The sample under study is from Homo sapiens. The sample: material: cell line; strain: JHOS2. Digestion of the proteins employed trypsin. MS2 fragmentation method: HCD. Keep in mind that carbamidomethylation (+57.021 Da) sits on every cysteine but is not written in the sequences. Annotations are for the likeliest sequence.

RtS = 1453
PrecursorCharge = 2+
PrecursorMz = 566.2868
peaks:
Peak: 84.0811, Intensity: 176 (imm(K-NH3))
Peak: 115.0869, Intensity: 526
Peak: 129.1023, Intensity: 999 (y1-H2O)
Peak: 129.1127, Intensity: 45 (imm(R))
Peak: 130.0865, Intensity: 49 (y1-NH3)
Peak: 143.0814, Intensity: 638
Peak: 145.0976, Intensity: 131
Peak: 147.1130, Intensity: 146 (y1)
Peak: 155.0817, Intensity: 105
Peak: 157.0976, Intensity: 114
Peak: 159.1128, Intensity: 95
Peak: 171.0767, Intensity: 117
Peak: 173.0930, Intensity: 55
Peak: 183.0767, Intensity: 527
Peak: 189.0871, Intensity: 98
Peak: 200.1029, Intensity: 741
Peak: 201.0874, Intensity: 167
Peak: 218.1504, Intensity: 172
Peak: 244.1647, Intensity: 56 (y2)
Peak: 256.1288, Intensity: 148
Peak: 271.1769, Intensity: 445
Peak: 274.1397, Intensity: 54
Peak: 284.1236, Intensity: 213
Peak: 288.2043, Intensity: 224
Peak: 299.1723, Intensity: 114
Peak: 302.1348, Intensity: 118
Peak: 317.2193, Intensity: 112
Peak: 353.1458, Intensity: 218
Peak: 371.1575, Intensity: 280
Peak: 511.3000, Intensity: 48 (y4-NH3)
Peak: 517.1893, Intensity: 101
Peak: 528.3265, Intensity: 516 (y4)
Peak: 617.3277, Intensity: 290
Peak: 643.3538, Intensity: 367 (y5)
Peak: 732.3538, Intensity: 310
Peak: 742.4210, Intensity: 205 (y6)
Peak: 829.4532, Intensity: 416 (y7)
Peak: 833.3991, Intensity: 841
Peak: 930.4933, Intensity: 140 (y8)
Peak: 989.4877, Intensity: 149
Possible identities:
1. [+43.0058]-SATSVDQRPK, probability 90%
Molecular formula: C45H78N16O18
Intensity explained: 31%
Bonds covered: 7 of 9
Protein's organism: Homo sapiens
Precursor neutral mass: 1130.559 Da
Stretches of unproven order: S1-A2, Q7-R8